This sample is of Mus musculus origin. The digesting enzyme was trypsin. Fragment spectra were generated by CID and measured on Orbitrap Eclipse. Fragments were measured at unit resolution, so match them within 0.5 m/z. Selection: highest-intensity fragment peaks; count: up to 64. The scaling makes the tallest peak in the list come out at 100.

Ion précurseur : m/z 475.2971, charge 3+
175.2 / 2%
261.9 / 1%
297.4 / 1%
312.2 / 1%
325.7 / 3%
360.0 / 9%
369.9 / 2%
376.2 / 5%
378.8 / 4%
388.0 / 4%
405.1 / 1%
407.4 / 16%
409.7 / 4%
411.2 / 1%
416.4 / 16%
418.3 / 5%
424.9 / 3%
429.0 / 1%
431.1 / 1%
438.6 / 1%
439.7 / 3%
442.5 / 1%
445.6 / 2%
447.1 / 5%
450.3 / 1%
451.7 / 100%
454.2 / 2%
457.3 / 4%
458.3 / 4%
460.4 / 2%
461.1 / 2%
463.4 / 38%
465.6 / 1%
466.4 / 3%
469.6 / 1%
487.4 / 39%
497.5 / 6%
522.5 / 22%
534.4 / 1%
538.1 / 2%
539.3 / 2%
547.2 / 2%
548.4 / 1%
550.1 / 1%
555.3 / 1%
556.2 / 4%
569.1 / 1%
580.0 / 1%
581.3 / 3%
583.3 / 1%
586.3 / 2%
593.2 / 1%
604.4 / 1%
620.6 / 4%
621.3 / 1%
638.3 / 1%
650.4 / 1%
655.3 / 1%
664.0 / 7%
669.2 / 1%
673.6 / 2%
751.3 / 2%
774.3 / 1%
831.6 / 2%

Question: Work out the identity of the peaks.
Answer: y2 +AK[TMTpro] at 522.5, y4^2+ +GA at 325.7, b1 +[TMTpro]-I at 418.3, b3 +PA at 586.3, b5^2+ +ST at 388.0, b6^2+ +G at 416.4, b2-H2O at 497.5, b5-H2O^2+ at 378.8, b6-H2O^2+ at 407.4, b7^2+ or y1 at 451.7, b8^2+ or a2 at 487.4

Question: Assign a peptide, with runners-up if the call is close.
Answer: [TMTpro]-IPASTGAAK[TMTpro] 99%